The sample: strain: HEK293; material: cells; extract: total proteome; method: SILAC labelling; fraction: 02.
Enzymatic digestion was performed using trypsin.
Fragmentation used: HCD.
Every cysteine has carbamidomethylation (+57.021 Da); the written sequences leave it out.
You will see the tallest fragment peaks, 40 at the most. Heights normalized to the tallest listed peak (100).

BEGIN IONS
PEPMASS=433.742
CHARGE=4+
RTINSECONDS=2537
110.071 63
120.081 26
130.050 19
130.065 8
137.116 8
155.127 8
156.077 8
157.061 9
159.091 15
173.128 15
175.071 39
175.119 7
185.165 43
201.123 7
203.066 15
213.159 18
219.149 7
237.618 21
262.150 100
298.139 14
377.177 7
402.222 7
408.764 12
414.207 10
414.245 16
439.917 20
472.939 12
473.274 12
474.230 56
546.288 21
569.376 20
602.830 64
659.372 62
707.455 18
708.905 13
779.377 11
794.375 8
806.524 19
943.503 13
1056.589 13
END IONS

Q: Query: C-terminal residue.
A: R = arginine.

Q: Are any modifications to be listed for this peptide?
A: No modification to report.

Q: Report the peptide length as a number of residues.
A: Its length is 16 residues.

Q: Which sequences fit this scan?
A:
1. DSLVLLGRVPAHPDSR (confidence 0.99)

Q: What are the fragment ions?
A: 110.071 is immonium H | 173.128 is int SL-CO | 175.071 is a2 | 175.119 is y1 | 185.165 is int LV-CO | 201.123 is int SL | 203.066 is b2 | 213.159 is int LV | 237.618 is y4²⁺ | 262.150 is y2 | 298.139 is b3-H2O | 377.177 is y3 | 402.222 is y11³⁺ | 439.917 is y12³⁺ | 472.939 is y13³⁺ | 473.274 is y13³⁺+i | 474.230 is y4 | 546.288 is y10²⁺ | 602.830 is y11²⁺ | 659.372 is y12²⁺ | 708.905 is y13²⁺ | 779.377 is y7

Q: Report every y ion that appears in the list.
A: y1, y2, y3, y4, y7, y10, y11, y12 and y13.

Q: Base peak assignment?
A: The ion at m/z 262.150 is y2, corresponding to the last 2 residues (SR), charge 1+.